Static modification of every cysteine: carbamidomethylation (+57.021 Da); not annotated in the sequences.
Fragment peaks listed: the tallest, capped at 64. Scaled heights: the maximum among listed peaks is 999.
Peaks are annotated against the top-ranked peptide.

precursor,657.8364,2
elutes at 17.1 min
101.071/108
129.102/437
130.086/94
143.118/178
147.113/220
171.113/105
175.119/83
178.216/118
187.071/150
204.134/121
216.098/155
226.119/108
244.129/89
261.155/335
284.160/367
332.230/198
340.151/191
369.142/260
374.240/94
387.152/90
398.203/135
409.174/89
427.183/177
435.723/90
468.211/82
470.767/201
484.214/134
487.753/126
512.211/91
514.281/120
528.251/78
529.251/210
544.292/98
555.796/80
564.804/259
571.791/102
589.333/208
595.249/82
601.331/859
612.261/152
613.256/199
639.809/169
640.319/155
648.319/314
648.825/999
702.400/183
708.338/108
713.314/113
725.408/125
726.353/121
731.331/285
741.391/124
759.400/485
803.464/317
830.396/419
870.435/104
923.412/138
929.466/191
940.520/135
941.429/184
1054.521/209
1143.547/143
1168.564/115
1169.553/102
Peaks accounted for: 648.825 -> p-H2O++, 129.102 -> y1-H2O+, 261.155 -> y2+, 803.464 -> y7+, 564.804 -> y10++, 147.113 -> y1+, 1054.521 -> b10+, 589.333 -> y5+, 470.767 -> y8++, 613.256 -> b6+, 941.429 -> b9+, 702.400 -> y6+, 187.071 -> b2+, 923.412 -> b9-H2O+, 940.520 -> y8+, 484.214 -> a5+, 726.353 -> b7+, 514.281 -> y9++, 1168.564 -> b11+, 708.338 -> b7-H2O+, 101.071 -> immonium Q, 1169.553 -> b11+ iso1, 374.240 -> y3+, 130.086 -> y1-NH3+, 512.211 -> b5+, 244.129 -> y2-NH3+, 595.249 -> b6-H2O+, 555.796 -> y10-H2O++
Match: GETSHTISQLNK [near certain, 99%]
Modifications: none
Calculated monoisotopic mass: 1313.6575 Da
Error: +0.5 ppm
Cleavages seen: 9 of 11
Residues whose order the peaks leave open: G1-E2, S8-Q9

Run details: Experimental condition: run type: standard; material: synthetic tryptic peptide pool. Peptides were fragmented with HCD and the spectra were recorded on Orbitrap Fusion ETD. Sample: chemically synthesised peptides.